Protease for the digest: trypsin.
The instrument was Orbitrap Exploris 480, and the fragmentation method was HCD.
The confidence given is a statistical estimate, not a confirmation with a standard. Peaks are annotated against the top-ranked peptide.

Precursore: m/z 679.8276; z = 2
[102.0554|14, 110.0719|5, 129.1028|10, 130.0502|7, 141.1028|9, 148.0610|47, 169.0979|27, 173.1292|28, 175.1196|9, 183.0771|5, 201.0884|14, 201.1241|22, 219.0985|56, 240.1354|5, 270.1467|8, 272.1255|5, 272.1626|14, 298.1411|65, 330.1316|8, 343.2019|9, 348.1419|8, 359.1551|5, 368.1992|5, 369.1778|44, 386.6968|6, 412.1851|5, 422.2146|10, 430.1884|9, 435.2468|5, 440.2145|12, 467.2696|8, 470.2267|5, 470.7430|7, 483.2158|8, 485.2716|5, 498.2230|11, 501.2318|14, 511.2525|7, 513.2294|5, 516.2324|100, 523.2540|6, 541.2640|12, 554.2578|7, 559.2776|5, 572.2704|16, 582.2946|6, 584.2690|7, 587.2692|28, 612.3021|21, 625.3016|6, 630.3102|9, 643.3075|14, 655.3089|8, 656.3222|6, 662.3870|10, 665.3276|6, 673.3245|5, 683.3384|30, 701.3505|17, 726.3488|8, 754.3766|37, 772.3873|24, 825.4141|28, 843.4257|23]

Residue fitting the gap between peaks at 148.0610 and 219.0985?
Gap of 71.0375 observed, consistent with residue mass 71.0371 for alanine (A).

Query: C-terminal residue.
It is glutamate (E).

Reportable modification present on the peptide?
None.

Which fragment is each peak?
y5 (516.2324) | internal PAE (298.1411) | y2 (219.0985) | y1 (148.0610) | internal APAE (369.1778) | b9-18 (754.3766) | b8-18 (683.3384) | y6 (587.2692) | b10-18 (825.4141) | a2 (173.1292) | internal AP (169.0979) | b9 (772.3873) | b10 (843.4257) | b2 (201.1241) | b7-18 (612.3021) | b8 (701.3505) | b3 (272.1626) | y2-18 (201.0884) | immonium E (102.0554) | b6-18 (541.2640) | y5-18 (498.2230) | internal AP-28 (141.1028) | b7 (630.3102) | b4 (343.2019) | y3-18 (330.1316) | y3 (348.1419) | y1-18 (130.0502) | b6 (559.2776) | internal EAA (272.1255) | internal AAP (240.1354) | internal AASE (359.1551)

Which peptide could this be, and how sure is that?
TVAASEAAAAPAEAE
Confidence: confident

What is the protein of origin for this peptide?
Large ribosomal subunit protein bL17 (rplQ, Q72CF3, Nitratidesulfovibrio vulgaris), residues 119 to 133.

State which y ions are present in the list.
y1, y2, y3, y5 and y6.